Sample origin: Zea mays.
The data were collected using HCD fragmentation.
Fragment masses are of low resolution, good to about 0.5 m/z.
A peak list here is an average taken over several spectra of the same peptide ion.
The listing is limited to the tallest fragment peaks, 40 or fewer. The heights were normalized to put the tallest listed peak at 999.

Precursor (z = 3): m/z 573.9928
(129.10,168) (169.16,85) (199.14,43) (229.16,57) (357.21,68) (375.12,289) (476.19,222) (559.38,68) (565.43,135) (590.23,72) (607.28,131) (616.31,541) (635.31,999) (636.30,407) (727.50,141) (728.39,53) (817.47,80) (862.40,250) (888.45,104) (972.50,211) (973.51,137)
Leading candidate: HILAEAINIEGLALDK
How sure: high, 90%
Modified residues: none
Formula: C77H130N20O24
Share of listed intensity explained: 77%
Bonds covered: 6 of 15
Stretches of unproven order: H1-A6, I9-E10, L12-A13, L14-K16
Labelled peaks: 635.31 [b6] | 616.31 [y6] | 636.30 [b6 iso1] | 375.12 [y3] | 862.40 [b8] | 972.50 [y9] | 129.10 [y1-H2O] | 973.51 [y9 iso1] | 607.28 [a6] | 559.38 [y5] | 357.21 [y3-H2O]